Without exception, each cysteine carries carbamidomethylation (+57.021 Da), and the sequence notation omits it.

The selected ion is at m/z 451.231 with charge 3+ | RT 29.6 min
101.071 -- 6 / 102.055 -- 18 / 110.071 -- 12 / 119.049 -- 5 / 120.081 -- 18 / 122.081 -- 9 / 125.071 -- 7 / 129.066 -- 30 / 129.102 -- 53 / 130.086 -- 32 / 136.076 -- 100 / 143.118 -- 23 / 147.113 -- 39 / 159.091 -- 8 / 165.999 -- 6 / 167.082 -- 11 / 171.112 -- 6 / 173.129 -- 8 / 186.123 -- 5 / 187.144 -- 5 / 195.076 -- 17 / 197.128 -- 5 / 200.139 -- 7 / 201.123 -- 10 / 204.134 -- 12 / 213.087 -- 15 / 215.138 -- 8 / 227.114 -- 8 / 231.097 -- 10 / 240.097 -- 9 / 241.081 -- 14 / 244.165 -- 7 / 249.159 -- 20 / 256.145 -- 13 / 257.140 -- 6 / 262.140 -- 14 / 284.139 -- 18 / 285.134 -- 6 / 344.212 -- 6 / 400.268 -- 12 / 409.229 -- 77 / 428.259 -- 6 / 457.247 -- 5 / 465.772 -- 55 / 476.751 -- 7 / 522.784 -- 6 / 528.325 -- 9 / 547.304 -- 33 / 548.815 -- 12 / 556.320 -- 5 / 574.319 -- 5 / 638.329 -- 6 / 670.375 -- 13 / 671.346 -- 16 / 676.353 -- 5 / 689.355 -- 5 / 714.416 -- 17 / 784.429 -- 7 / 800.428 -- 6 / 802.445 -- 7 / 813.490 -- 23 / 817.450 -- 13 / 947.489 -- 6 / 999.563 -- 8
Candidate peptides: {"EEYISRLAQDK": 0.99}
Modified residues: none
Molecular formula: C58H94N16O21
Calculated monoisotopic mass: 1350.6779 Da
From protein: Golgin subfamily A member 2 (GOLGA2, Q08379)
Protein positions: 865-875
Protein's organism: Homo sapiens
Observed mass: 1350.671 Da
Residues whose order the peaks leave open: S5-R6, L7-Q9
Labelled peaks:
- y(1), 147.113
- y(2), 262.140
- y(5), 574.319
- y(7), 817.450
- y(7)++, 409.229
- y(8)++, 465.772
- y(9)++, 547.304
- y(1)-H2O, 129.102
- y(1)-NH3, 130.086
- y(7)-NH3, 800.428
- b(2)-H2O, 241.081
- a(1), 102.055
- a(2), 231.097
- internal-IS-CO, 173.129
- internal-IS, 201.123
- internal-SRLA, 428.259
- imm. Q, 101.071
- imm. Y, 136.076

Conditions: The sample comes from Homo sapiens. The sample: method: Q Exactive, LC-MS/MS. Enzyme: trypsin. Ion dissociation was performed by HCD.